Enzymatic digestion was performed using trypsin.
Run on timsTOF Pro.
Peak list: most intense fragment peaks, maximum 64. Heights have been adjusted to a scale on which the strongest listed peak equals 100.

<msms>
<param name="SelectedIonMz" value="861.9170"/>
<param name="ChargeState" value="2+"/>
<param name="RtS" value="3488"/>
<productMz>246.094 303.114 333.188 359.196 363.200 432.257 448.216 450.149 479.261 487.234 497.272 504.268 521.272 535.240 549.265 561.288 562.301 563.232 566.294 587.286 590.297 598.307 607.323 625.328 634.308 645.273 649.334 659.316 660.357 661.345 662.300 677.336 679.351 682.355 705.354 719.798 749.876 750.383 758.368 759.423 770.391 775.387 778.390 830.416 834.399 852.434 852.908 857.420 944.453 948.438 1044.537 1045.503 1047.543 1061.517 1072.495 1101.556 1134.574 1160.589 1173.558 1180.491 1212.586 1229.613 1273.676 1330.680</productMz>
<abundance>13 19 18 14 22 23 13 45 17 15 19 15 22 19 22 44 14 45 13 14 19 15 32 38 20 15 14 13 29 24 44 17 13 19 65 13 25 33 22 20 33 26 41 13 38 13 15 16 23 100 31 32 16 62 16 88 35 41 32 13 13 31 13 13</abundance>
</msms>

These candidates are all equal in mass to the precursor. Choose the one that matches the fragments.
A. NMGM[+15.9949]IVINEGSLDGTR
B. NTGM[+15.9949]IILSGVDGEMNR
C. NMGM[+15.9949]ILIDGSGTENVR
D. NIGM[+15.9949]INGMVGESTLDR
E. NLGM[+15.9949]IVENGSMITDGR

NMGM[+15.9949]IVINEGSLDGTR, candidate A. How many b and y ions does each candidate match? 14 for A, 0 for B, 6 for C, 2 for D and 3 for E.

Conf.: probable
Other possibilities: NM[+15.9949]GMIVINEGSLDGTR (unlikely)
Fragment ions for the leading candidate:
b2: 246.09
b3: 303.11
y3: 333.19
y4: 448.22
b4: 450.15
a5: 535.24
b5: 563.23
b6-64: 598.31
a6: 634.31
b6-17: 645.27
b6: 662.30
y7: 705.35
b7-17: 758.37
b7: 775.39
y8: 834.40
precursor-18^2: 852.91
y9: 948.44
y10: 1061.52
y11: 1160.59
y12: 1273.68
Apparently also in the isolation window: SAYGGLQTSSYLMSTR [z=2] - y3 363.20, b6 549.27, y5 607.32, y6 770.39, y7 857.42, y8 944.45, y9 1045.50, y10 1173.56